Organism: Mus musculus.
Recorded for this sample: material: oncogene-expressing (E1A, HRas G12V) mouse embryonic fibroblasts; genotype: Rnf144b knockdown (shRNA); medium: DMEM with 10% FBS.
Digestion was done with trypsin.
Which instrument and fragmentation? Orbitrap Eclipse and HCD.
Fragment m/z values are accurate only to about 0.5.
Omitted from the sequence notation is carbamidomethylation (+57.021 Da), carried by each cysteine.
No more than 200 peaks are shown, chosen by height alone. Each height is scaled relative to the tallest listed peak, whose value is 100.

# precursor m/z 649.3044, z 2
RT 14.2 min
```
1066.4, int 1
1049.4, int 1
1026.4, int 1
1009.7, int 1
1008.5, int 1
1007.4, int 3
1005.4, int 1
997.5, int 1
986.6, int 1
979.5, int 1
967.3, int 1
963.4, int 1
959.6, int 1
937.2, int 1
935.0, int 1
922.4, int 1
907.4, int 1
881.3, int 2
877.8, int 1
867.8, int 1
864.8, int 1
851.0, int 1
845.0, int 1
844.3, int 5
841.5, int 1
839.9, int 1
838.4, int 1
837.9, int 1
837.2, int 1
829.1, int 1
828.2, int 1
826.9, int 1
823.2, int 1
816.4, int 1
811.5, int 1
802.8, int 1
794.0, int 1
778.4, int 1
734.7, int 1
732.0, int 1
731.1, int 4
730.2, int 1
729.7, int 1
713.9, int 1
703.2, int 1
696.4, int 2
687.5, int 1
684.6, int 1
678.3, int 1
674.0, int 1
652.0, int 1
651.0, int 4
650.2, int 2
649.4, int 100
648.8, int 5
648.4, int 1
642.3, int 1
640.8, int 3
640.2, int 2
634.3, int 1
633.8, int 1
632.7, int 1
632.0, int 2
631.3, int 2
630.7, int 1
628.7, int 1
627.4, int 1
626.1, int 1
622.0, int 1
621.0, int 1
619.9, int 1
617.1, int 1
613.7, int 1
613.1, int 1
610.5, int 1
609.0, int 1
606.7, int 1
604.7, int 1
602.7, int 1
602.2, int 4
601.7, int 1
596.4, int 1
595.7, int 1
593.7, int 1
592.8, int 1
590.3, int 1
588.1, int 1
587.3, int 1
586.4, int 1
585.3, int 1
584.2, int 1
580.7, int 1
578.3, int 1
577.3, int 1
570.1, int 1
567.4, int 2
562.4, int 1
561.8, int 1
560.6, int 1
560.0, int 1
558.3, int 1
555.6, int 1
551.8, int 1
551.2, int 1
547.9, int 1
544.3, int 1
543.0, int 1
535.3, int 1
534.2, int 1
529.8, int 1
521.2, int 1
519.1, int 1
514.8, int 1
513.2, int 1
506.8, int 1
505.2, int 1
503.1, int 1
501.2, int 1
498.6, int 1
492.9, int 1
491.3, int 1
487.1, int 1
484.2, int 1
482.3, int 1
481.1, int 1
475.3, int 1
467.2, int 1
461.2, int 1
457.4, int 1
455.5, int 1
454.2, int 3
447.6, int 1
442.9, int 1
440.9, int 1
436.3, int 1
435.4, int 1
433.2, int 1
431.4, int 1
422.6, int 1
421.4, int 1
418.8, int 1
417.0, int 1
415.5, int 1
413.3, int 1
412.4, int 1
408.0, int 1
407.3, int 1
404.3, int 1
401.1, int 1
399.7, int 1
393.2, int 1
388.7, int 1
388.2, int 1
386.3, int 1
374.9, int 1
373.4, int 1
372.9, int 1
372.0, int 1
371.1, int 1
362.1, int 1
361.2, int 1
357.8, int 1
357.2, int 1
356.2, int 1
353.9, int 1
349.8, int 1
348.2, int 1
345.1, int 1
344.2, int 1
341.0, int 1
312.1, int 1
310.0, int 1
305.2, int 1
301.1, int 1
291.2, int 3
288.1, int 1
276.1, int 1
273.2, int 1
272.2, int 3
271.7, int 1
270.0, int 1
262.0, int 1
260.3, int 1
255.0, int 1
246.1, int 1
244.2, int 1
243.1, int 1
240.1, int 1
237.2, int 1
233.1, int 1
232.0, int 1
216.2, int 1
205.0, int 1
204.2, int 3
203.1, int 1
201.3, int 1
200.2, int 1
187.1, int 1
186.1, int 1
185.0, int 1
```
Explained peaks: 186.1 y2-H2O, 204.2 y2, 244.2 a2, 255.0 b2-NH3, 272.2 b2, 291.2 y3, 386.3 b3, 454.2 y4, 487.1 b4, 567.4 y5, 584.2 b5-H2O, 602.2 b5, 640.2 precursor-H2O++, 696.4 y6, 731.1 b6, 732.0 b6 iso1, 811.5 y7, 844.3 b7, 1007.4 b8, 1008.5 b8 iso1, 1026.4 y9
Best candidate: RDNTN[+0.9840]EIYSGK
ID confidence: very strong, 98%
Mods: deamidation on N5
Molecular formula: C53H84N16O22
Theoretical neutral mass: 1296.5946 Da
Intensity explained: 18%
Backbone bonds with an ion: 8 of 10
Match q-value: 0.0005
Residues whose order the peaks leave open: R1-D2, G10-K11